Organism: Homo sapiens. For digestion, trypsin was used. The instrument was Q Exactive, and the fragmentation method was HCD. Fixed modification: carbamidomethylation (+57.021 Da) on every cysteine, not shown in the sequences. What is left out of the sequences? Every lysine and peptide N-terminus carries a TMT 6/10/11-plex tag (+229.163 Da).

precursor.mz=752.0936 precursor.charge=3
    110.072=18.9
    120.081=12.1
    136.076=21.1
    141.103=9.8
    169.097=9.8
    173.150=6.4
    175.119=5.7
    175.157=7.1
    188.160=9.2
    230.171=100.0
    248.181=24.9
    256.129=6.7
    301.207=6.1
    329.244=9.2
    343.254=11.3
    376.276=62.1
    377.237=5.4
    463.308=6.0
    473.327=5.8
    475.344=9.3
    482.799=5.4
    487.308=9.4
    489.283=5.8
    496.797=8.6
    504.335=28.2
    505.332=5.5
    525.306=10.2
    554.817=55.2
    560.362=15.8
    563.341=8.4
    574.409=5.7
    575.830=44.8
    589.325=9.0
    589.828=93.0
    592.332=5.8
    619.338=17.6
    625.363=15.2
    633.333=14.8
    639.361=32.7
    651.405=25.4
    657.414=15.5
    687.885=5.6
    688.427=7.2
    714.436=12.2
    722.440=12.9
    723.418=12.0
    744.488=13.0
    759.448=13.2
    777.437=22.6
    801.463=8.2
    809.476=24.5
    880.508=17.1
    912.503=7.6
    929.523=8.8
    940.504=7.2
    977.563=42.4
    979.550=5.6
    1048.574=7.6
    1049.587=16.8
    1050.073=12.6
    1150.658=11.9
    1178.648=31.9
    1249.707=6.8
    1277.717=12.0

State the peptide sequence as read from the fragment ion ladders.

The precursor is at m/z 752.0936, its charge is 3+, and its neutral mass is 2253.259 Da.

Beginning at water plus a proton (19.018), read the y ions from the C-terminus:
y1 376.276: +357.258 = K(+229.16)
y2 504.335: +128.059 = Q
y3 651.405: +147.070 = F
y4 722.440: +71.035 = A
y5 809.476: +87.036 = S
y6 880.508: +71.032 = A
y7 977.563: +97.055 = P
MH+ - last y ion: 1276.70 = a stretch that the mass alone does not identify

b ions: N-terminus first, starting mass one proton (1.007):
b1 377.237: +376.230 = F with the terminal +229.16
b ion 1178.648: +801.411 = a stretch that the mass alone does not identify
b ion 1277.717: +99.069 = V

What the steps support is F{801.411}VPASAFQK; they leave the rest open.

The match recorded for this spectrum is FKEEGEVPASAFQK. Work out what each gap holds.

801.411 Da is K(+229.16)EEGE, whose residues add up to 801.407.
Whole peptide: calculated 2253.261 Da, measured 2253.259.

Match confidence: high
Assigned peaks:
| m/z | ion |
|---|---|
| 376.276 | y1+ |
| 504.335 | y2+ |
| 651.405 | y3+ |
| 722.440 | y4+ |
| 809.476 | y5+ |
| 880.508 | y6+ |
| 977.563 | y7+ |
| 489.283 | y7++ |
| 377.237 | b1+ |
| 496.797 | b4++ |
| 525.306 | b5++ |
| 1178.648 | b6+ |
| 589.828 | b6++ |
| 1277.717 | b7+ |
| 639.361 | b7++ |
| 687.885 | b8++ |
| 487.308 | y2-NH3+ |
| 1150.658 | a6+ |
| 141.103 | int(PA-CO) |
| 169.097 | int(PA) |
| 256.129 | int(PAS) |
| 120.081 | immonium F |
| 230.171 | tag ion |